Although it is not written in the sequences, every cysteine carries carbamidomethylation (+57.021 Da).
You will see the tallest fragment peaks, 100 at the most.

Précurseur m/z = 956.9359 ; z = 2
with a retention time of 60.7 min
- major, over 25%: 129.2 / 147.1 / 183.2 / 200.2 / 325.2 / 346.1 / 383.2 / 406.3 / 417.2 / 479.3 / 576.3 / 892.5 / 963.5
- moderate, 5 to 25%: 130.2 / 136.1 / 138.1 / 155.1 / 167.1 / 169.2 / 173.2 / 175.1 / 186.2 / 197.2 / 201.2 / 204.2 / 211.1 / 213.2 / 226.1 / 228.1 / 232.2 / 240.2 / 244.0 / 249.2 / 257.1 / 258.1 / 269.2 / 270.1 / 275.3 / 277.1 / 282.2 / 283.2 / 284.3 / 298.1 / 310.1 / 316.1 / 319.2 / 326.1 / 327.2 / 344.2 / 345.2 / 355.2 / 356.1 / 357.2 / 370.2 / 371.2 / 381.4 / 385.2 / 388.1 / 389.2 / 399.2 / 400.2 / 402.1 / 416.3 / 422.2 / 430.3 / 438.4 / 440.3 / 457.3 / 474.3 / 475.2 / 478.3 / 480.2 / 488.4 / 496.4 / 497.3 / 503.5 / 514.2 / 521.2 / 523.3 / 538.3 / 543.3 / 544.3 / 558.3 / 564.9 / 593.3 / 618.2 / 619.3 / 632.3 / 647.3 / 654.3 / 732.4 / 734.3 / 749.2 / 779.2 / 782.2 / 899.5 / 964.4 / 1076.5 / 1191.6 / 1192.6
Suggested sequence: ACNAVGQMATDFAPGFQK (confident, 98%)
Mods: only the fixed ones
Formula: C82H125N23O26S2
Mass error: -1.8 ppm
Share of listed intensity explained: 25%
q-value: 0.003
Taxon: Homo sapiens
Neutral mass: 1911.857 Da
Peptide ends: one end was not made by the enzyme
Stretches of unproven order: A1-C2, V5-F12
Fragment assignments: 129.2 [y1-H2O] | 147.1 [y1] | 204.2 [a2] | 232.2 [b2] | 258.1 [y2-NH3] | 275.3 [y2] | 346.1 [b3] | 389.2 [a4] | 399.2 [b4-H2O] | 400.2 [b4-NH3] | 417.2 [b4] | 422.2 [y3] | 479.3 [y4] | 558.3 [y5-H2O] | 576.3 [y5] | 647.3 [y6] | 892.5 [y8-NH3]

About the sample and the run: The sample was taken from Homo sapiens. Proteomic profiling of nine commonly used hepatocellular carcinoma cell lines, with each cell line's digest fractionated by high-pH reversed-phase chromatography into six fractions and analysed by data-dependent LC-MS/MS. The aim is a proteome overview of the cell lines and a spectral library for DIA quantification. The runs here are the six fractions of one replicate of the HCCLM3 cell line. Conditions of this sample: run type: fraction series; strain: HCCLM3; material: cultured cells; health: hepatocellular carcinoma; medium: DMEM with 10% fetal bovine serum; extract: whole-cell lysate tryptic peptides, high-pH reversed-phase fractionated; fraction: 5. The digest was prepared with trypsin. Spectra were acquired by HCD fragmentation; the instrument was Q Exactive HF. Fragment m/z values are accurate only to about 0.5.